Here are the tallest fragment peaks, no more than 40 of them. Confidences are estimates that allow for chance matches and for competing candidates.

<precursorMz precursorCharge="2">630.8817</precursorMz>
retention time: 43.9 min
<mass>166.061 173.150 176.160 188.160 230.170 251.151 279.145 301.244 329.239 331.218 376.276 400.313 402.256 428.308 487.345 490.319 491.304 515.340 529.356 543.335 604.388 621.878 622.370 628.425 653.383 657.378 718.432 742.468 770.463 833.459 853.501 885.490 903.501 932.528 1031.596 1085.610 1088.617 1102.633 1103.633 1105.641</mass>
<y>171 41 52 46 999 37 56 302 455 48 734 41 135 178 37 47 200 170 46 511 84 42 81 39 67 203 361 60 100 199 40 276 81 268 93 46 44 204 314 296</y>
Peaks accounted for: 230.170 -> whole tag; 301.244 -> a1; 329.239 -> b1; 376.276 -> y1; 400.313 -> a2; 428.308 -> b2; 491.304 -> y2; 515.340 -> a3; 543.335 -> b3; 604.388 -> y3; 621.878 -> prec-H2O 2+; 622.370 -> prec-NH3 2+; 657.378 -> b4; 718.432 -> y4; 742.468 -> a5; 770.463 -> b5; 833.459 -> y5; 885.490 -> b6; 932.528 -> y6
Top hit: [TMT6plex]-VVDNIDK[TMT6plex]
Estimated confidence: 99%
Modifications: a TMT 6/10/11-plex tag on the N-terminus and a TMT 6/10/11-plex tag on K7; Calculated monoisotopic mass: 1259.7491 Da; Error: -0.2 ppm; Share of listed intensity explained: 73%; Neutral mass: 1259.749 Da; Stretches of unproven order: none

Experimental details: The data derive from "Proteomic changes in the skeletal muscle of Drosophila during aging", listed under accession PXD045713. This one is from Drosophila melanogaster. The sample: run type: fraction series; strain: w1118; material: thorax (skeletal muscle), male; mixed conditions: age 1 week and 8 weeks; fraction: 13. Proteins were digested with trypsin. Instrument and fragmentation method: Orbitrap Fusion, HCD.